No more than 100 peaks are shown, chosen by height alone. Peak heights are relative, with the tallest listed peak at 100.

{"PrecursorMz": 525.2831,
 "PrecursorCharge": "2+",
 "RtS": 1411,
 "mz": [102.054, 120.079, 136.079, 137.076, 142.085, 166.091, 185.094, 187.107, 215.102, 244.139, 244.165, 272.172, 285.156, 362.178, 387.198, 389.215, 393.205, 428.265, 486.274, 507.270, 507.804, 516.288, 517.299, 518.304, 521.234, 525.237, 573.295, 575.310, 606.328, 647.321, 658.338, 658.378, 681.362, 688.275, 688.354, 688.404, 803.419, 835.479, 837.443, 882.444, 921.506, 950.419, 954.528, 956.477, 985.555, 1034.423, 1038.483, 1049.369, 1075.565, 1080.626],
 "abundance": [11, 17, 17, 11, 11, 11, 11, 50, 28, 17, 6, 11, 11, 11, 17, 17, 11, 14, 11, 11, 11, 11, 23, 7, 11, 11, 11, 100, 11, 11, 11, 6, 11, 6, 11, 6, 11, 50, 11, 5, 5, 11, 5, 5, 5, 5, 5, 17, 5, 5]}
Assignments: [(575.310, "y6"), (688.404, "y7 +I"), (835.479, "y8 +F"), (215.102, "b2 +DV"), (362.178, "b3 +F"), (486.274, "y5-H2O"), (187.107, "a2"), (516.288, "precursor-H2O 2+"), (120.079, "immonium F")]
What it could be:
- DVFIAANTAK (0.80)
- anything else (0.20)

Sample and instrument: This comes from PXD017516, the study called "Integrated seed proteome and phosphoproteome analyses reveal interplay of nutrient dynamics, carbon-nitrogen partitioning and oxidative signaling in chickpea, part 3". The sample originates from Cicer arietinum. The sample was digested using trypsin. Acquired on TripleTOF 6600.